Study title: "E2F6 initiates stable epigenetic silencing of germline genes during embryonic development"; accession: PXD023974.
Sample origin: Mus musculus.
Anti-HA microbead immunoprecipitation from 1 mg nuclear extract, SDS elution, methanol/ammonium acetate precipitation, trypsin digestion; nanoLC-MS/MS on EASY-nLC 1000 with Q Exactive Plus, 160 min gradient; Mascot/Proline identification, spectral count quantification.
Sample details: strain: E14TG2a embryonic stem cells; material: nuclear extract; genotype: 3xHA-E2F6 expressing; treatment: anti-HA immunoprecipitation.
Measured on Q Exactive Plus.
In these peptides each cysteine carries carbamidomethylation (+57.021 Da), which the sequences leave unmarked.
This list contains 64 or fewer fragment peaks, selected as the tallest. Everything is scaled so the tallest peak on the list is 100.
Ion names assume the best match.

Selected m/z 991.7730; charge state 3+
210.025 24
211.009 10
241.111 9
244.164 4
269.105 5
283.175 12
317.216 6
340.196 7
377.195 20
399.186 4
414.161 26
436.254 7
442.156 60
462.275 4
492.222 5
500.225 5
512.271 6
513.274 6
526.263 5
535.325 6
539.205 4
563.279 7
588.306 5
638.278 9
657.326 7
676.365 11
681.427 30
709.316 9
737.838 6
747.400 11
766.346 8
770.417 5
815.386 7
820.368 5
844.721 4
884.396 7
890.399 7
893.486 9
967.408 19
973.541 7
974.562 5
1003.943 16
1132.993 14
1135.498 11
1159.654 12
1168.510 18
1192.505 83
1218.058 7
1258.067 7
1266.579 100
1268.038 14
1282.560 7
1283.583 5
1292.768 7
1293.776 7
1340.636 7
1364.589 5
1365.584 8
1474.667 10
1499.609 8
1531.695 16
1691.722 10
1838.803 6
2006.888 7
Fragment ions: 241.111 is internal MH-CO; 269.105 is internal MH; 283.175 is internal PGK; 340.196 is internal GPGK; 377.195 is y3; 414.161 is a3; 442.156 is b3; 492.222 is y4; 526.263 is internal PVAGSN; 539.205 is b4; 638.278 is b5; 709.316 is b6; 737.838 is y13^2; 844.721 is y24^3; 890.399 is y25^3; 967.408 is b9; 1003.943 is y18^2; 1132.993 is y21^2; 1135.498 is b11; 1168.510 is y22^2; 1192.505 is y10; 1218.058 is y23^2; 1258.067 is y24-NH3^2; 1266.579 is y24^2; 1282.560 is b12; 1283.583 is b12 isotope; 1474.667 is y13; 1499.609 is b14; 1531.695 is y14; 1691.722 is y15; 1838.803 is y16; 2006.888 is y18
Suggested sequence: [Acetyl]-MMHPVAGSNPAFCGPGKPSCLNEDAMR 99%
Calculated monoisotopic mass: 2972.2860 Da
Bonds covered: 13 of 26
Protein: UPF0461 protein C5orf24 homolog (Q80X32)
Residues: 1-27
Species: Mus musculus